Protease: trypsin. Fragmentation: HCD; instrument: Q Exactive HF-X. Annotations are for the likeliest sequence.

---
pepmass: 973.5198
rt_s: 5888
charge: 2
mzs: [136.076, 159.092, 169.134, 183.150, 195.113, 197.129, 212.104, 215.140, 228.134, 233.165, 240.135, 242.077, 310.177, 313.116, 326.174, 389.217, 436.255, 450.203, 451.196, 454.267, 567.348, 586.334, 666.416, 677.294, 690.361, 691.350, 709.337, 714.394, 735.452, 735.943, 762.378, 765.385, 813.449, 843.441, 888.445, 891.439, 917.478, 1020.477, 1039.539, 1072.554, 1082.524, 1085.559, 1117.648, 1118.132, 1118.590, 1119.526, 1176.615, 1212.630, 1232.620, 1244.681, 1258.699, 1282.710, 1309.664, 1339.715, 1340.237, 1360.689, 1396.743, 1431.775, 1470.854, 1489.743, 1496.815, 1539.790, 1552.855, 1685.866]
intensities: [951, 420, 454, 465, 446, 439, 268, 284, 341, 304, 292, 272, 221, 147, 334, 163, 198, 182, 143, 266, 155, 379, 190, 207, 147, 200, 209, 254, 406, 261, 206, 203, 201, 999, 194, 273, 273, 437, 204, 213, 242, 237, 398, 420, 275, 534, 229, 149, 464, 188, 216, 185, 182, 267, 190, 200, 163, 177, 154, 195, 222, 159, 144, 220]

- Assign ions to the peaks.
  450.203 (y(4)), 691.350 (y(6) +IQ), 762.378 (y(7) +A), 891.439 (y(8) +E), 1020.477 (y(9) +E), 1119.526 (y(10) +V), 1232.620 (y(11) +L), 1360.689 (y(12) +K), 1489.743 (y(13) +E), 1685.866 (y(15) +PV), 843.441 (y(15)^2+), 586.334 (b(5)), 1496.815 (b(13)), 233.165 (a(2)), 454.267 (internal PVEK), 567.348 (internal PVEKL), 666.416 (internal PVEKLV)

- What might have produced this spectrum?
  IFPVEKLVEEAIQCAEK (99%)

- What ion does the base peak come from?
  m/z 843.441 is assigned as y(15)^2+, that is, the last 15 residues (PVEKLVEEAIQCAEK), charge 2+.